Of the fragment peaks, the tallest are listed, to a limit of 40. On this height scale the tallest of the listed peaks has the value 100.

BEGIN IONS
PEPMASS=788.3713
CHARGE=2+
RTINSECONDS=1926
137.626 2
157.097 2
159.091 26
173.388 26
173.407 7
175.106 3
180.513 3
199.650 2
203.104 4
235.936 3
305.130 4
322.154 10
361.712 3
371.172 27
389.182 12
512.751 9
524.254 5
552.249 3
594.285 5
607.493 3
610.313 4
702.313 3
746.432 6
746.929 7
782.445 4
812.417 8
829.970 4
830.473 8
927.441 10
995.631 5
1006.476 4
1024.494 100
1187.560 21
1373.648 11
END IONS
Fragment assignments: 159.091 [Imm-W]; 175.106 [a2]; 203.104 [b2]; 371.172 [b3-18]; 389.182 [b3]; 512.751 [y10(2+)]; 524.254 [a4]; 552.249 [b4]; 594.285 [y11(2+)]; 610.313 [y6]; 812.417 [y8]; 927.441 [y9]; 1006.476 [y10-18]; 1024.494 [y10]; 1187.560 [y11]; 1373.648 [y12]
Possible identities:
  TTWYPDTTSFASAK, probability 0.90
Mods: none
Formula: C72H102N16O24
Calculated mass: 1574.7253 Da
Precursor mass error: +1.7 ppm
Cleavages seen: 6 of 13
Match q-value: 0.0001
Source protein: Cna protein B-type domain protein (FEAC_27460, A0A0D8FQT9)
Location: 352-365
Species: Ferrimicrobium acidiphilum
Order not fixed by the main ion series: S9-K14

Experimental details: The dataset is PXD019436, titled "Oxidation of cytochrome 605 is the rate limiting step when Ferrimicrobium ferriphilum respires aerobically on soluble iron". Organism of origin: Ferrimicrobium acidiphilum DSM 19497. Conditions of this sample: run type: fraction series; strain: DSM 19497; material: cells; fraction: basic reverse phase fraction 10. Digestion enzyme: trypsin. Fragmentation was carried out by HCD, with Orbitrap Fusion as the instrument.